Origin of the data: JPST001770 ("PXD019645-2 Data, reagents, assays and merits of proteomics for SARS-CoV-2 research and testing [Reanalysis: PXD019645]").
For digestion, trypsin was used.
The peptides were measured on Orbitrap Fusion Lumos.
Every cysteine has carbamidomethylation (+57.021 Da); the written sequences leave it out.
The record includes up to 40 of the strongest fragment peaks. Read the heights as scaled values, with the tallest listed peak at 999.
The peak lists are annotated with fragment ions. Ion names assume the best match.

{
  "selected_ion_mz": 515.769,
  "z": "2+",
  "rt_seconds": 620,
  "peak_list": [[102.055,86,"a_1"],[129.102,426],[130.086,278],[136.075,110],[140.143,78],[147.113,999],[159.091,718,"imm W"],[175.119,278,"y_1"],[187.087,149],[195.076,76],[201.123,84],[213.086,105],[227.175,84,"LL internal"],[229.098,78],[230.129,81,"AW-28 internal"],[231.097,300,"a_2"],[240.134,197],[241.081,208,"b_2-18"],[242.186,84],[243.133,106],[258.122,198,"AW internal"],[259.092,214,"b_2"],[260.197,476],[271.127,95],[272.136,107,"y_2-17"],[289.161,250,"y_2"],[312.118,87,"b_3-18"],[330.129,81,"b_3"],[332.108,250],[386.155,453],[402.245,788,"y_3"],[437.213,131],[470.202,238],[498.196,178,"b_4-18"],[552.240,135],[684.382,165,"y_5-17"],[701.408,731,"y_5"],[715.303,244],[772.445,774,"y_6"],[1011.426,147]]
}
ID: EEAWLLNR
How sure: firm, 99%
Modified residues: none; Theoretical neutral mass: 1029.5243 Da; Matched intensity: 52%; Backbone bonds with an ion: 5 of 7; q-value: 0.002; Observed mass: 1029.523 Da; Residues the ladder does not order: W4-L5